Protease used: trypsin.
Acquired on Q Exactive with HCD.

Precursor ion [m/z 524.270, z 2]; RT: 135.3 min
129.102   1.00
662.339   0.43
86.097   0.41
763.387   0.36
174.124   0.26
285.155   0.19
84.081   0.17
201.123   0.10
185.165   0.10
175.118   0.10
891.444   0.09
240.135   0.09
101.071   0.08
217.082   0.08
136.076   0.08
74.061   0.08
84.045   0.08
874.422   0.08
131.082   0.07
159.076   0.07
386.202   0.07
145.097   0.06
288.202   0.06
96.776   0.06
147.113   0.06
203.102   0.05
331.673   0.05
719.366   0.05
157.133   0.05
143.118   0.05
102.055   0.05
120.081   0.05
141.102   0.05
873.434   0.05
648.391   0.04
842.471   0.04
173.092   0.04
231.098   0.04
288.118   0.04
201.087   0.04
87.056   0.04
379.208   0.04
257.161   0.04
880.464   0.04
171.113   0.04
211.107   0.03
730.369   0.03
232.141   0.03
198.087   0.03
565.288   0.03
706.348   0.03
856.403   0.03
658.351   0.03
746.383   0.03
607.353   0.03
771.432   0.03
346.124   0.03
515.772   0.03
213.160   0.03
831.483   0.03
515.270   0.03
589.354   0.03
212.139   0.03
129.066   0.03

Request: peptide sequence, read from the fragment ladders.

The precursor, m/z 524.270 with charge state 2+, has neutral mass 1046.525 Da.

y ladder as read from the C-terminus, with water plus a proton (19.018) as the base:
y1 175.118: +156.100 = R
y2 232.141: +57.023 = G
y3 379.208: +147.067 = F
y4 565.288: +186.080 = W
y5 662.339: +97.051 = P
y6 763.387: +101.048 = T
y7 891.444: +128.057 = Q
From the end of the y ladder to the whole peptide (MH+): 156.09 = V with the terminal +57.02

Reading from the N-terminal end, the b series starts at a proton (1.007):
b2 285.155: +284.148 = possibly Q + R (order not shown)
b3 386.202: +101.047 = T

The spectrum is assigned to (+57.02)-VQTPWFGR, calculated mass 1046.530 Da.

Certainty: 90%
Identified fragments:
175.118: y1
232.141: y2
379.208: y3
565.288: y4
662.339: y5
331.673: y5 2+
763.387: y6
891.444: y7
285.155: b2
386.202: b3
874.422: y7-NH3
856.403: b7-NH3
129.102: a1
257.161: a2
515.270: parent-H2O 2+
74.061: immonium T
84.045: immonium Q-NH3
101.071: immonium Q
120.081: immonium F
515.772: parent-H2O 2+ isotope